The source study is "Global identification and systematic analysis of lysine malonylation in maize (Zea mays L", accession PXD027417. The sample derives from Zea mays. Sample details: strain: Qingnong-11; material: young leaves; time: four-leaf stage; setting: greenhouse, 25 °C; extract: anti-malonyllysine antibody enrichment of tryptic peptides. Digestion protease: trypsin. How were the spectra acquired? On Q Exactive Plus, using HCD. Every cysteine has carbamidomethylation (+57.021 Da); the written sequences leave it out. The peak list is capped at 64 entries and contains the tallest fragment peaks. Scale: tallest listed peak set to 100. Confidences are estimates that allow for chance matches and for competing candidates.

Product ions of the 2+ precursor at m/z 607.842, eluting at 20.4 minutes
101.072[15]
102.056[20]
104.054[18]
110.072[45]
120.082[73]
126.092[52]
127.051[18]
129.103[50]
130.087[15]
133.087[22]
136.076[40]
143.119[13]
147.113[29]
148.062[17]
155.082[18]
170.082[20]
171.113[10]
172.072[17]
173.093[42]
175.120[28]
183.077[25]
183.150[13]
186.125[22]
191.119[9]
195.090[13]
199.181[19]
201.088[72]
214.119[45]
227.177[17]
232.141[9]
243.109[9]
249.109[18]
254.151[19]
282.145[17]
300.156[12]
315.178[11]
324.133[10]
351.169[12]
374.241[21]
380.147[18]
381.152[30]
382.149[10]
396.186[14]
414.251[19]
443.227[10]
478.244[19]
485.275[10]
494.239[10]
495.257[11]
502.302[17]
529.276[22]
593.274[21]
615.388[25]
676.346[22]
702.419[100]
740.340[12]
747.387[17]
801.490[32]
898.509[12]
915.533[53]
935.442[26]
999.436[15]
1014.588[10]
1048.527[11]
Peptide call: EAVNVSLQNLK
Match probability: 99%
Neutral mass: 1213.669 Da
Fragment ions:
702.419 y6
201.088 b2
915.533 y8
129.103 y1-18
173.093 a2
801.490 y7
147.113 y1
183.077 b2-18
615.388 y5
374.241 y3
102.056 a1
282.145 b3-18
502.302 y4
130.087 y1-17
101.072 imm(Q)
396.186 b4-18
898.509 y8-17
300.156 b3
495.257 b5-18
485.275 y4-17
1014.588 y9
443.227 SLQN internal